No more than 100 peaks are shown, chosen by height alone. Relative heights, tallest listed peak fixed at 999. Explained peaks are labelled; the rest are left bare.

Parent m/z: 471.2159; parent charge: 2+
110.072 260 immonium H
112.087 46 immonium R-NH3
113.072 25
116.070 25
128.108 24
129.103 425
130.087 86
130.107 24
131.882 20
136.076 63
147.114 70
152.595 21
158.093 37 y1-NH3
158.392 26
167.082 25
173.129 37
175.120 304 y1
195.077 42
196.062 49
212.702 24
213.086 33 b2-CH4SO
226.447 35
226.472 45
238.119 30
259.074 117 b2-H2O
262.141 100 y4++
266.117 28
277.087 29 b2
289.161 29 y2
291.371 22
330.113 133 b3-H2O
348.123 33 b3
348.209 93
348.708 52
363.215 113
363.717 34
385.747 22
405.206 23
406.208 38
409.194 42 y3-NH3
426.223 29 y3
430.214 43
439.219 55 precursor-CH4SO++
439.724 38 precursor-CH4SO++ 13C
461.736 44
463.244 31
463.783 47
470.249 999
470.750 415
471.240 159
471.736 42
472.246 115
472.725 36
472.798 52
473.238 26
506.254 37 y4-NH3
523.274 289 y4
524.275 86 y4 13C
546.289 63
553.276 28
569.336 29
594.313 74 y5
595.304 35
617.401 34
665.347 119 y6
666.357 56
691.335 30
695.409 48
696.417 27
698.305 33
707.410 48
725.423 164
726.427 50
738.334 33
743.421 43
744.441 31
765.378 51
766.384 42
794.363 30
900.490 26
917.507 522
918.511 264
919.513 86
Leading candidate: EM[Oxidation]AAPHNR
Match probability: 99%
Formula: C37H60N14O13S | Calculated mass: 940.4185 Da | Order not fixed by the main ion series: E1-M2

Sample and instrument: Protease used: trypsin. Peptide fragmentation: HCD.